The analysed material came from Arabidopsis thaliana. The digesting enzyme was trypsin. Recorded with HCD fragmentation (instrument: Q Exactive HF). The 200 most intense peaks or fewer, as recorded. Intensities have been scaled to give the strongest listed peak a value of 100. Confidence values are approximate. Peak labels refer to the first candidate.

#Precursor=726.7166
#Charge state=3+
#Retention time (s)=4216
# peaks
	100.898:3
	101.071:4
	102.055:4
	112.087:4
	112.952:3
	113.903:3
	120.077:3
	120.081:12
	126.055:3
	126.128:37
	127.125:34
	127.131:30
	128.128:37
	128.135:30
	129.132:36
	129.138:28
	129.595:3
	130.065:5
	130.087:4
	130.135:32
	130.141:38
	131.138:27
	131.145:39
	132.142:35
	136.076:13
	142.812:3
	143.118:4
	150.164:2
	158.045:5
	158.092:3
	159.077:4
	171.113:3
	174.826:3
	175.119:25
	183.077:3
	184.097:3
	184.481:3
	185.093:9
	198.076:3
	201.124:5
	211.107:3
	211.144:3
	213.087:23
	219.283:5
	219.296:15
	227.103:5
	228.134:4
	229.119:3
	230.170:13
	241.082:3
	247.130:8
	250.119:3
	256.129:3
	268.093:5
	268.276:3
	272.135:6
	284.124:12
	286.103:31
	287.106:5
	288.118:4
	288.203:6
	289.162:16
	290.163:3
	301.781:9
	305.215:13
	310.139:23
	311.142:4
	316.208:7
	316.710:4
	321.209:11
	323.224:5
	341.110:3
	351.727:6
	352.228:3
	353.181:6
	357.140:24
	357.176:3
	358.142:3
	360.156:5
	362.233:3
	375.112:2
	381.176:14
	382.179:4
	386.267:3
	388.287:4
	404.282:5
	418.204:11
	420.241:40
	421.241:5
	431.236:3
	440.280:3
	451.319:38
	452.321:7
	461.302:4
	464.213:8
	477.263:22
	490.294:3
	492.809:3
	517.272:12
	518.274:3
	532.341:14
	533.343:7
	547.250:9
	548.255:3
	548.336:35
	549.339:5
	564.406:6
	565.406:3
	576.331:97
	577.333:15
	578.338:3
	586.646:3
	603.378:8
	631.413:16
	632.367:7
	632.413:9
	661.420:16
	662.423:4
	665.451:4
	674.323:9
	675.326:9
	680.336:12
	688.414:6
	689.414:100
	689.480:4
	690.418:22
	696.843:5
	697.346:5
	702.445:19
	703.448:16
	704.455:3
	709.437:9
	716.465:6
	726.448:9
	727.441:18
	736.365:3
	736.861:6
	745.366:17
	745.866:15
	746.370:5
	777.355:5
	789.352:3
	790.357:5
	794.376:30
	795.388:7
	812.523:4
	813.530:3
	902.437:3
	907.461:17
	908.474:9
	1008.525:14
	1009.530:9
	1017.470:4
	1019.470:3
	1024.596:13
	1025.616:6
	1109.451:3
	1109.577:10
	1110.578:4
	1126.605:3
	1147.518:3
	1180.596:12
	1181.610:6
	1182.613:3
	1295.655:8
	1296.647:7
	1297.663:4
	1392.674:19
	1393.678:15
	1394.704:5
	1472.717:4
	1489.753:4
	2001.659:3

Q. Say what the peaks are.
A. 175.119 (y1 +R), 289.162 (y2 +N), 418.204 (y3 +E), 517.272 (y4 +V), 680.336 (y5 +Y), 794.376 (y6 +N), 907.461 (y7 +L), 1180.596 (y10 +ATT), 1392.674 (y12 +PD), 696.843 (y12^2+), 745.366 (y13^2+ +P), 420.241 (b1 +[TMTpro]-N[Deamidated]), 477.263 (b2 +G), 576.331 (b3 +V), 689.414 (b4 +I), 158.092 (y1-NH3), 272.135 (y2-NH3), 777.355 (y6-NH3), 736.365 (y13-H2O^2+), 548.336 (a3), 661.420 (a4), 185.093 (internal-PD-CO), 201.124 (internal-VE-CO), 211.107 (internal-VE-H2O), 211.144 (internal-IP), 213.087 (internal-PD), 228.134 (internal-LN), 229.119 (internal-VE), 284.124 (internal-PDA), 288.118 (internal-DAT), 310.139 (internal-PPD), 381.176 (internal-PPDA), 102.055 (Imm-E), 112.087 (Imm-R-NH3), 136.076 (Imm-Y), 305.215 (intact tag), 126.128 (reporter ion), 127.125 (reporter ion), 127.131 (reporter ion), 128.128 (reporter ion), 128.135 (reporter ion), 129.132 (reporter ion), 129.138 (reporter ion), 130.135 (reporter ion), 130.141 (reporter ion), 131.138 (reporter ion), 131.145 (reporter ion), 132.142 (reporter ion), 290.163 (y2 isotope), 311.142 (internal-PPD isotope), 382.179 (internal-PPDA isotope), 421.241 (b1 isotope), 518.274 (y4 isotope), 549.339 (a3 isotope), 577.333 (b3 isotope), 578.338 (b3 2nd isotope), 662.423 (a4 isotope), 690.418 (b4 isotope), 697.346 (y12^2+ isotope), 736.861 (y13-H2O^2+ isotope), 745.866 (y13^2+ isotope), 746.370 (y13^2+ 2nd isotope), 1393.678 (y12 isotope)

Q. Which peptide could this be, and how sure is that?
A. [TMTpro]-N[Deamidated]GVIPPDATTLNYVENR
Confidence: high
Other contenders: none close

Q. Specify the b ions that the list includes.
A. b1, b2, b3 and b4.

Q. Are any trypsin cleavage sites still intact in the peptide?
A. There are none.

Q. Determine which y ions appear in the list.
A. y1, y2, y3, y4, y5, y6, y7, y10, y12 and y13.